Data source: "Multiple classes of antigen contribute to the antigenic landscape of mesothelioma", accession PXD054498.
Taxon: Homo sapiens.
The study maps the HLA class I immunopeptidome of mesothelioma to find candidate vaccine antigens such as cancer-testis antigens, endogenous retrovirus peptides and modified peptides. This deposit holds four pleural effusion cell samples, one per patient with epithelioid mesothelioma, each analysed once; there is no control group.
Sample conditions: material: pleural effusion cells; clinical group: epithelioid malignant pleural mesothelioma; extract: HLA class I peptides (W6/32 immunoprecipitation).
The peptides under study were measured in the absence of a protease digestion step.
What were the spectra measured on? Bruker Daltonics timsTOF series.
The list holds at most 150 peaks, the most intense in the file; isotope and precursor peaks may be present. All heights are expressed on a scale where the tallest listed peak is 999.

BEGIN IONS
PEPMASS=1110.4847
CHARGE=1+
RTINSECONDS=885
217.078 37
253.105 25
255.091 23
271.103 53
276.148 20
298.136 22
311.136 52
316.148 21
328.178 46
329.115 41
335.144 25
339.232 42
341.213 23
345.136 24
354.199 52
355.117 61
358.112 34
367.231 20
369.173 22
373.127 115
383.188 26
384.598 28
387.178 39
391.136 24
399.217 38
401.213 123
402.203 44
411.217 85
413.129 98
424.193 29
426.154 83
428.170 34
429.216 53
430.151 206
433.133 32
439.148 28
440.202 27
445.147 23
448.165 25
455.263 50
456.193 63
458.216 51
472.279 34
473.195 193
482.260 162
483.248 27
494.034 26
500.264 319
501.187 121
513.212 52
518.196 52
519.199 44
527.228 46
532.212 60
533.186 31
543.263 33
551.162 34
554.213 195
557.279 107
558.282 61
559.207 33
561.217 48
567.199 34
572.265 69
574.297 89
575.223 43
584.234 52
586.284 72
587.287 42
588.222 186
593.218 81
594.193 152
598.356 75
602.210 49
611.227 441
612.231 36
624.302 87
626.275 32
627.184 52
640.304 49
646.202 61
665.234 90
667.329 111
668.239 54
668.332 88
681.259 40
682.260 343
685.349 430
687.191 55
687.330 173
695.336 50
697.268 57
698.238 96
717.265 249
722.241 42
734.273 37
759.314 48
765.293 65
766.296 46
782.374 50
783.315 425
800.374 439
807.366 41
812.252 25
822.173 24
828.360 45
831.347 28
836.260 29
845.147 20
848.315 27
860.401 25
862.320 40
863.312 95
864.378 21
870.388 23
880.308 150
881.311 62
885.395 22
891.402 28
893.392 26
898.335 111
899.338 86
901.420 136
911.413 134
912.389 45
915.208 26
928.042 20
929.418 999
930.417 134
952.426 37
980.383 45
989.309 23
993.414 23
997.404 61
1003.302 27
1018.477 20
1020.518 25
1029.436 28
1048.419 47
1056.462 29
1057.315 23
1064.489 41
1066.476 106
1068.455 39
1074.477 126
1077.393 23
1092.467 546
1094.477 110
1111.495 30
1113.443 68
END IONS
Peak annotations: internal-DT at 217.078; internal-VDT-H2O at 298.136; internal-VDT at 316.148; b3 at 328.178; internal-DTAG at 345.136; internal-QDE-H2O at 355.117; internal-QDE at 373.127; y3 at 426.154; internal-GQDE at 430.151; a5 at 472.279; b5-H2O at 482.260; b5 at 500.264; y4 at 554.213; b6 at 557.279; b6 13C at 558.282; y5-H2O at 593.218; y5-NH3 at 594.193; y5 at 611.227; y5 13C at 612.231; y6-NH3 at 665.234; b7-H2O at 667.329; b7-H2O 13C at 668.332; y6 at 682.260; b7 at 685.349; y7-H2O at 765.293; y7-H2O 13C at 766.296; b8-H2O at 782.374; y7 at 783.315; b8 at 800.374; y8-H2O at 880.308; y8-H2O 13C at 881.311; y8 at 898.335; y8 13C at 899.338; a9 at 901.420; b9-H2O at 911.413; b9-NH3 at 912.389; b9 at 929.418; b9 13C at 930.417; y9-NH3 at 980.383; y9 at 997.404; precursor-H2O at 1092.467
Sequences that fit:
1. LVDTAGQDEY, 0.99
Elemental formula: C47H71N11O20; Theoretical neutral mass: 1109.4877 Da; Intensity explained: 56%; Cleavages seen: 9 of 9; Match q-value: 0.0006; Observed mass: 1109.477 Da